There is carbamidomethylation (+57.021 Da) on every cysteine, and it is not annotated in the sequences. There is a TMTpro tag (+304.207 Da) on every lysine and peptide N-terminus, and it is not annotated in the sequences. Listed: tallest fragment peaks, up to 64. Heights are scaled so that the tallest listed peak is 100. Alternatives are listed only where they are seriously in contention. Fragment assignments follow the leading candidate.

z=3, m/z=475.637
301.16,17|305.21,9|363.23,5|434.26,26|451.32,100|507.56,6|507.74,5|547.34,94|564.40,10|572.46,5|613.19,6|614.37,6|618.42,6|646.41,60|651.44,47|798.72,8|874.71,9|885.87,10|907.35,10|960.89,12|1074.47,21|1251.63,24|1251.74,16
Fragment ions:
305.21 → tag ion
434.26 → b1+
451.32 → y1+
547.34 → b2+
564.40 → y2+
646.41 → b3+
651.44 → y3+
Candidate: ELVQSLK
Probability: 0.50
Not ruled out: EIVQSLK, 0.50
Leucine and isoleucine cannot be told apart here.
Measured neutral mass: 1423.889 Da

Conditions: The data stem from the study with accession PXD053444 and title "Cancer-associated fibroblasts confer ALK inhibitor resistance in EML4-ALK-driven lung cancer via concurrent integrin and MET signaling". Sample: Homo sapiens. Conditions of this sample: run type: fraction series; extract: whole proteome (no phospho-enrichment); tmt channels: vehicle (DMSO) or ALK inhibitor (AL1), monoculture or coculture with fibroblasts, 4 replicates each; fraction: 18. The digestion used trypsin. Instrument of acquisition: Q Exactive.